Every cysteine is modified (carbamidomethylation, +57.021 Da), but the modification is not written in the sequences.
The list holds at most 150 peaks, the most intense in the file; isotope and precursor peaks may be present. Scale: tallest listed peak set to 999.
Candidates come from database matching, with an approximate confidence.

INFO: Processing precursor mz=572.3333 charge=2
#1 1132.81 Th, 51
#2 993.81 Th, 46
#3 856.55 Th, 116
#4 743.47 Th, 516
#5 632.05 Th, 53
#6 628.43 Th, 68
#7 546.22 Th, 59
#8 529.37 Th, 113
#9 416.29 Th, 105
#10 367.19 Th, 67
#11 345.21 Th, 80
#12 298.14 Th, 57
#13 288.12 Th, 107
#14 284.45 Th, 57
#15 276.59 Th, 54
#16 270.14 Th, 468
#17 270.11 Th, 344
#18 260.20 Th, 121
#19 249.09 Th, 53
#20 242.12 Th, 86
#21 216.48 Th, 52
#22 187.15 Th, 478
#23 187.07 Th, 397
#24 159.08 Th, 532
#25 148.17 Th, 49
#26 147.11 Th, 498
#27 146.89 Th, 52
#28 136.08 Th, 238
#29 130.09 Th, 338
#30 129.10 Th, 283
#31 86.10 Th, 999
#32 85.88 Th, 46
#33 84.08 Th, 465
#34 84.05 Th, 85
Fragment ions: 147.11 -> y1 +K | 260.20 -> y2 +L | 416.29 -> y4 +GV | 529.37 -> y5 +I | 628.43 -> y6 +V | 743.47 -> y7 +D | 856.55 -> y8 +I | 187.07 -> b2 +DA | 288.12 -> b3 +T | 129.10 -> y1-H2O | 130.09 -> y1-NH3 | 270.11 -> b3-H2O | 159.08 -> a2 | 84.08 -> immonium K-NH3 | 86.10 -> immonium L/I
Putative IDs:
  DATIDVIGVLK (0.99)
PTMs: none | Molecular formula: C51H90N12O17 | Precursor error: -2.3 ppm | Share of listed intensity explained: 70% | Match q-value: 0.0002 | Protein match: Replication protein A subunit (SMACR_03113, A0A8S9A2D6) | Position in protein: 305-315 | Protein's organism: Sordaria macrospora | Neutral mass: 1142.652 Da

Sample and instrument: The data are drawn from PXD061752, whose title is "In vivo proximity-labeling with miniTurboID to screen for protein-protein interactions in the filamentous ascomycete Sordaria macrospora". Taxon: Sordaria macrospora. Conditions of this sample: material: mycelium, biotin affinity-enriched proteins; medium: Biomalt maize medium. Protease: trypsin. MS used: Q Exactive HF. Fragment peaks have been charge-reduced to 1+ wherever their charge could be determined.